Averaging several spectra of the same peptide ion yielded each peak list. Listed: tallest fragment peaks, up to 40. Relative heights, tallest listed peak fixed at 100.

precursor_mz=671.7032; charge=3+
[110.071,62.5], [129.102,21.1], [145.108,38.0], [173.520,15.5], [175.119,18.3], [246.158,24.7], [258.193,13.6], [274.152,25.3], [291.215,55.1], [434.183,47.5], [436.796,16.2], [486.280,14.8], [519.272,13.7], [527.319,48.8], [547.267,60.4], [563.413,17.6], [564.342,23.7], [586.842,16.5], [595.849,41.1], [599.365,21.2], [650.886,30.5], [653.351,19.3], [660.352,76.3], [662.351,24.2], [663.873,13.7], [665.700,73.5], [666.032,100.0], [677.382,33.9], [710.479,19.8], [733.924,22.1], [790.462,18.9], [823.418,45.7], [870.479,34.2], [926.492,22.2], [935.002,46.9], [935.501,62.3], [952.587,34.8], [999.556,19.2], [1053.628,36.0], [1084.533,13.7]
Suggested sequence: [iTRAQ4plex]-EC[Carbamidomethyl]IIYHTNQFK[iTRAQ4plex]K[iTRAQ4plex], high, 99%
Modified residues: an iTRAQ 4-plex tag on the N-terminus, carbamidomethylation on C2, an iTRAQ 4-plex tag on K11 and an iTRAQ 4-plex tag on K12 | Theoretical neutral mass: 2012.0879 Da | Organism: Plasmodium falciparum
Fragment ions: y1 291.22, y2 563.41, y3 710.48, y5 952.59, y6 1053.63, y6^2+ 527.32, y7^2+ 595.85, y8^2+ 677.38, y9^2+ 733.92, y10^2+ 790.46, y11^2+ 870.48, b1 274.15, b2 434.18, b3 547.27, b4 660.35, b5 823.42, y7-18^2+ 586.84, a1 246.16, a3 519.27, parent-18^3+ 665.70, parent-17^3+ 666.03, immonium H 110.07, tag ion 145.11

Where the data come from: The sample was taken from Plasmodium falciparum. Spectra were acquired by HCD fragmentation.